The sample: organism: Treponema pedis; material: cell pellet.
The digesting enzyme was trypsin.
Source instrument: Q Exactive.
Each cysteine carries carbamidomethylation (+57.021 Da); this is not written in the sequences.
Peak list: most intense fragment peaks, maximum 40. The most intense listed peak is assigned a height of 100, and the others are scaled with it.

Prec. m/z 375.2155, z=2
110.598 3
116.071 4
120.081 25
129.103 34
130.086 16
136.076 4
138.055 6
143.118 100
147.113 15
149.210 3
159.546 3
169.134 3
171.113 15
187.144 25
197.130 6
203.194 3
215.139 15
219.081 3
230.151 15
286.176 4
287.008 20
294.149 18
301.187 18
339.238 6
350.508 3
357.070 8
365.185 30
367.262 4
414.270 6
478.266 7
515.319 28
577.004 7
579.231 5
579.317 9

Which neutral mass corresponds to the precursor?
748.416 Da. Working: subtract the proton mass 1.00728 from the m/z, then multiply by 2.

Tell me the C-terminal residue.
That is lysine (K).

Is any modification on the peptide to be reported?
Yes, it is modified: oxidation on M6.

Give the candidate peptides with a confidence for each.
1) GLTLAM[Oxidation]K (99%)

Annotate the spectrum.
y(1)-18 (129.103) | y(1)-17 (130.086) | a(2) (143.118) | y(1) (147.113) | b(2) (171.113) | internal LT-28 (187.144) | internal LT-18 (197.130) | internal LT (215.139) | internal AM[Oxidation] (219.081) | y(2)-64 (230.151) | internal TLA (286.176) | y(2) (294.149) | y(3)-64 (301.187) | y(3) (365.185) | y(4)-64 (414.270) | y(4) (478.266) | y(5)-64 (515.319) | y(5) (579.317)

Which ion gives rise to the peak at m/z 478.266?
At m/z 478.266 the ion is y(4), which denotes the last 4 residues (LAMK), charge 1+.

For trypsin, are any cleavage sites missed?
None were missed.